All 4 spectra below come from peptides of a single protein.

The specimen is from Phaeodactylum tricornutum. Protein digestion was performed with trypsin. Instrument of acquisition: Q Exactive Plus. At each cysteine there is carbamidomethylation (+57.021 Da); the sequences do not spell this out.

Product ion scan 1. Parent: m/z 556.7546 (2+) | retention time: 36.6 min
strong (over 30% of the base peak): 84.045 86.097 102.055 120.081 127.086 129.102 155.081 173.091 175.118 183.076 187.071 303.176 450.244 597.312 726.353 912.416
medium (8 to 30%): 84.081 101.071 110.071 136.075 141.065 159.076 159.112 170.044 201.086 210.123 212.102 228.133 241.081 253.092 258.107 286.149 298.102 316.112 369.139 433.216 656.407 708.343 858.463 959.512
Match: EAGEEFFQR
Conf.: 99%
Fragment annotation: imm E-18 84.045 | imm Q 101.071 | a1 102.055 | imm F 120.081 | internal GE-28 159.076 | a2 173.091 | y1 175.118 | b2-18 183.076 | internal GE 187.071 | b2 201.086 | b3 258.107 | y2-17 286.149 | internal GEE-18 298.102 | y2 303.176 | internal GEE 316.112 | b4-18 369.139 | y3-17 433.216 | y3 450.244 | y4 597.312 | y5-18 708.343 | y5 726.353 | y7 912.416

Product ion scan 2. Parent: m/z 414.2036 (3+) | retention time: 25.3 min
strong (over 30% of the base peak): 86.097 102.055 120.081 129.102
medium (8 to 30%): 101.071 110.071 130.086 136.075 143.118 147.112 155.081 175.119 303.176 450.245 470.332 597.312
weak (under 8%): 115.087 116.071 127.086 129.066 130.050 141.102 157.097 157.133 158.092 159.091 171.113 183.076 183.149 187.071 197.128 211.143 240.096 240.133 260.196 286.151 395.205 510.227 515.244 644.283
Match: KEAGEEFFQR
Conf.: 99%
Fragment annotation: imm Q 101.071 | imm E 102.055 | imm F 120.081 | y1-17 158.092 | y1 175.119 | b2-18 240.133 | y2-17 286.151 | y2 303.176 | y3 450.245 | b5 515.244 | y4 597.312 | b6 644.283

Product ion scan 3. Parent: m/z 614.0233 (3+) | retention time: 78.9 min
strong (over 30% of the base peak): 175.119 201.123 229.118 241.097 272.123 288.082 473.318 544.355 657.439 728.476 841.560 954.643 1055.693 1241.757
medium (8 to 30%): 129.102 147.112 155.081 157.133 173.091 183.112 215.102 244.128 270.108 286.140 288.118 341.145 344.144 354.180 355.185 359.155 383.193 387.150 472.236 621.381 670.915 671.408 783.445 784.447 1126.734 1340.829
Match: LDDGVVDATLLAIAGLKR
Conf.: 99%
Fragment annotation: internal AT-18 155.081 | internal AT 173.091 | y1 175.119 | a2 201.123 | internal VD 215.102 | b2 229.118 | internal DAT-18 270.108 | internal DGV 272.123 | internal VDA 286.140 | internal DDG 288.082 | internal DAT 288.118 | b3 344.144 | internal DDGV 387.150 | y4 473.318 | y5 544.355 | y12^2+ 621.381 | y6 657.439 | y13^2+ 670.915 | y7 728.476 | y8 841.560 | y9 954.643 | y10 1055.693 | y11 1126.734 | y12 1241.757 | y13 1340.829

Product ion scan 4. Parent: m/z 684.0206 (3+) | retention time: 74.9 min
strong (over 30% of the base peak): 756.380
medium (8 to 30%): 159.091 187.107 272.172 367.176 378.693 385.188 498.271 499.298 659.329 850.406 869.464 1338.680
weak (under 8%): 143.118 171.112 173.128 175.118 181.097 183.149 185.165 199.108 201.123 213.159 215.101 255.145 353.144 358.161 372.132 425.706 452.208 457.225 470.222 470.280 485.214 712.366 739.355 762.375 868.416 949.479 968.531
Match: DVPTWLPDGTVLPCNLPR
Conf.: 99%
Fragment annotation: imm W 159.091 | internal PT-28 171.112 | internal TV-28 173.128 | y1 175.118 | internal PT-18 181.097 | internal VL-28 185.165 | a2 187.107 | internal PT 199.108 | internal TV 201.123 | internal VL 213.159 | b2 215.101 | y2-17 255.145 | y2 272.172 | internal PTW-18 367.176 | internal PCN 372.132 | y6^2+ 378.693 | internal PTW 385.188 | internal PDGTV 470.222 | internal LPCN 485.214 | internal PTWL 498.271 | y4 499.298 | y5 659.329 | b6 712.366 | y6-17 739.355 | y6 756.380 | y7 869.464 | y8 968.531 | y12 1338.680

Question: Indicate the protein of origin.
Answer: Porphobilinogen deaminase, chloroplastic (PTTT1_LOCUS54484, A0A8J9TGU4).

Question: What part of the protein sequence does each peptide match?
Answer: DVPTWLPDGTVLPCNLPR (91-108), LDDGVVDATLLAIAGLKR (168-185), KEAGEEFFQR (305-314), EAGEEFFQR (306-314).

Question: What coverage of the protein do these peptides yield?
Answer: The peptides include 46 of the 329 residues of the protein (14%).